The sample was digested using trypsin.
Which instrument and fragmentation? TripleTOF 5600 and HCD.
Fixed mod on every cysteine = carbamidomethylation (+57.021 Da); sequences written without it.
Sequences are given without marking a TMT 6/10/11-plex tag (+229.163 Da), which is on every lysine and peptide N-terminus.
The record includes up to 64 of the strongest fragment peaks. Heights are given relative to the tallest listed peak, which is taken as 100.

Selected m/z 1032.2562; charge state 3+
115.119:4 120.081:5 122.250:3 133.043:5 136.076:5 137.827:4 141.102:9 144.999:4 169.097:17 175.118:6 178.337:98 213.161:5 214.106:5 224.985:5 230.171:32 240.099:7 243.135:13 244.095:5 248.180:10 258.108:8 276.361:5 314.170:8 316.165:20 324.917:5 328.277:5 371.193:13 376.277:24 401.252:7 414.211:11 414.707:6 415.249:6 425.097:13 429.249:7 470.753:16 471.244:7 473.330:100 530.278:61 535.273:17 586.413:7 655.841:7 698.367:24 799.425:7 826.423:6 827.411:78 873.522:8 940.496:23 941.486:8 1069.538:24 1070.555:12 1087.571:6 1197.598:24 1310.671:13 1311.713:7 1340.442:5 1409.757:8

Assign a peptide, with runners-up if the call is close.
NADPAELEQIVLSPAFILAAESLPK
Estimated confidence: 0.99

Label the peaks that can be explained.
imm(F) = 120.08 | internal PA-CO = 141.10 | internal PA = 169.10 | internal IV = 213.16 | intact tag = 230.17 | internal EQ-H2O = 240.10 | internal EL = 243.14 | internal EQ = 258.11 | internal AEL = 314.17 | internal PAF = 316.17 | internal LEQ = 371.19 | y1 = 376.28 | b2 = 415.25 | internal PAFI = 429.25 | y2 = 473.33 | b3 = 530.28 | y3 = 586.41 | b5 = 698.37 | b6 = 827.41 | y6 = 873.52 | b7 = 940.50 | b8 = 1069.54 | b9 = 1197.60 | b10 = 1310.67 | b11 = 1409.76